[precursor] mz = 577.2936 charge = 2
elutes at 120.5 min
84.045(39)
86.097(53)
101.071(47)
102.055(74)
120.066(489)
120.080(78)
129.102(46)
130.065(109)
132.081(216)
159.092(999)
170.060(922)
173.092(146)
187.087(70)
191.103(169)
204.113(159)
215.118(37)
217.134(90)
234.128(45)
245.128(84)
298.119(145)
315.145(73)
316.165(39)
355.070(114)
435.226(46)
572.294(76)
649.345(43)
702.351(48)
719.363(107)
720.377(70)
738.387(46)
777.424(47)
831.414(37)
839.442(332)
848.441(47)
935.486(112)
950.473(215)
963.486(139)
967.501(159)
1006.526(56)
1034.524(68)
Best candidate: WQTRFPFAT
Match confidence: confident
Mods: none | Mass error: +0.9 ppm | Matched intensity: 66% | Protein match: Uncharacterized protein (LtaPh_3120600, A0A640KP81) | Taxon: Leishmania tarentolae | Neutral mass: 1152.573 Da | Order taken from the database: P6-F7
Ion assignments: 84.045 -> immonium Q-NH3, 101.071 -> immonium Q, 102.055 -> y_1-H2O, 120.066 -> y_1, 120.080 -> immonium F, 159.092 -> immonium W, 173.092 -> y_2-H2O, 191.103 -> y_2, 217.134 -> int FP-CO, 245.128 -> int FP, 298.119 -> b_2-NH3, 315.145 -> b_2, 316.165 -> int PFA, 435.226 -> y_4, 572.294 -> b_4, 719.363 -> b_5, 720.377 -> y_6-H2O, 738.387 -> y_6, 839.442 -> y_7, 935.486 -> a_7, 950.473 -> y_8-NH3, 963.486 -> b_7, 967.501 -> y_8, 1006.526 -> a_8, 1034.524 -> b_8

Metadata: Species in the dataset: Leishmania tarentolae and Trypanosoma cruzi cruzi. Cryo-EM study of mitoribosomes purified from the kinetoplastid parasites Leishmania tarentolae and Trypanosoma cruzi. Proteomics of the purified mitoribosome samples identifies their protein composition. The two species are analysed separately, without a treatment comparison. Enzyme used for proteolysis: trypsin. Spectra were acquired on Q Exactive.